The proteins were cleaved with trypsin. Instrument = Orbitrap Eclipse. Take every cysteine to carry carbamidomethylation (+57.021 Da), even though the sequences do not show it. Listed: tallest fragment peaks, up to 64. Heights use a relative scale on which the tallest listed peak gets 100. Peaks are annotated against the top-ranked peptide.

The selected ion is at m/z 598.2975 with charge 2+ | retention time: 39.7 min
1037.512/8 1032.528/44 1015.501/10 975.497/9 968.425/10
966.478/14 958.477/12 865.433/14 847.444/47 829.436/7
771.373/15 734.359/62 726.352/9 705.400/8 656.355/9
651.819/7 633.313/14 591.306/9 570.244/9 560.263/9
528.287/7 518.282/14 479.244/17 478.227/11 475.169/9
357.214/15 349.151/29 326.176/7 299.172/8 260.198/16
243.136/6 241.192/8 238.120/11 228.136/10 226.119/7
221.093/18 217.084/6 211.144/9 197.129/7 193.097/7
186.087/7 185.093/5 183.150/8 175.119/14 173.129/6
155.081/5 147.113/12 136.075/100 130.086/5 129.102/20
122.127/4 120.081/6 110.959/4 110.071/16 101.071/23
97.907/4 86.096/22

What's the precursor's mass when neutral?
The expression (m/z − 1.00728) × 2 evaluates to 1194.580 Da.

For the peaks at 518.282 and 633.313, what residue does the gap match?
Spacing 115.031 -> aspartate (D), residue mass 115.027.

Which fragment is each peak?
147.113 y1 +K
260.198 y2 +L
518.282 y4 +EE
633.313 y5 +D
734.359 y6 +T
847.444 y7 +L
975.497 y8 +Q
1032.528 y9 +G
221.093 b2 +YG
349.151 b3 +Q
129.102 y1-H2O
130.086 y1-NH3
829.436 y7-H2O
958.477 y8-NH3
479.244 y8-H2O++
1015.501 y9-NH3
193.097 a2
186.087 int(GQ)
217.084 int(TD)
243.136 int(EL)
299.172 int(GQL)
475.169 int(TDEE)
86.096 imm(L/I)
101.071 imm(Q)
136.075 imm(Y)

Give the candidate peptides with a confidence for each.
YGQLTDEELK
Confidence: confident

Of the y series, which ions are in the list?
y1, y2, y4, y5, y6, y7, y8 and y9.

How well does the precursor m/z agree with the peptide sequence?
Expected m/z 598.2957; deviation +3.0 ppm.

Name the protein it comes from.
non-specific serine/threonine protein kinase (CDPK9, A0A125YFH6), residues 632 to 641.